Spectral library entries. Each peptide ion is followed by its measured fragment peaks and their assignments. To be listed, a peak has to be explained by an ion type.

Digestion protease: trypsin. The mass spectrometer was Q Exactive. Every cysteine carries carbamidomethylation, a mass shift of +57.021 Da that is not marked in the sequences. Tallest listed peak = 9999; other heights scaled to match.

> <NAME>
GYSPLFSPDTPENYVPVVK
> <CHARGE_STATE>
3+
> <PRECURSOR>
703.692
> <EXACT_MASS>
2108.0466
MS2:
120.0812 2164 Imm-F
129.1026 2355 y1-H2O
130.0866 1673 y1-NH3
136.0760 7050 Imm-Y
147.1131 3227 y1
157.0974 1350 internal SP-CO
167.0817 658 internal SP-H2O
169.1337 2086 internal VP-CO
183.1496 4106 internal PL-CO
185.0924 2822 internal SP
193.0975 6699 a2
197.1288 3791 internal VP
199.1080 2175 internal TP
211.1445 4331 internal PL
213.0873 3437 internal PD
221.0925 2873 b2
227.1031 2129 internal PE
228.1710 1157 y2-H2O
235.1081 917 internal FS
246.1816 3889 y2
250.1187 543 internal NY-CO
263.1389 529 internal YV
278.1140 670 internal NY
280.1662 840 internal SPL-H2O
282.1089 596 internal SPD-H2O
296.1249 862 internal PDT-H2O
296.1972 2053 internal VPV
298.1767 1359 internal SPL
300.1191 1211 internal SPD
308.1246 1367 b3
314.1352 1719 internal PDT
341.1464 1918 internal PEN
358.2126 1332 internal PLF
377.1822 767 internal NYV
401.1670 895 internal SPDT
407.1572 515 internal ENY
442.3031 9999 y4
445.2451 855 internal SPLF
504.2098 1382 internal PENY
522.7911 1109 y9++
541.3711 1586 y5
603.2776 855 internal PENYV
818.4763 1515 y7
947.5203 805 y8
1044.5746 1479 y9
Confidence in the match: 99%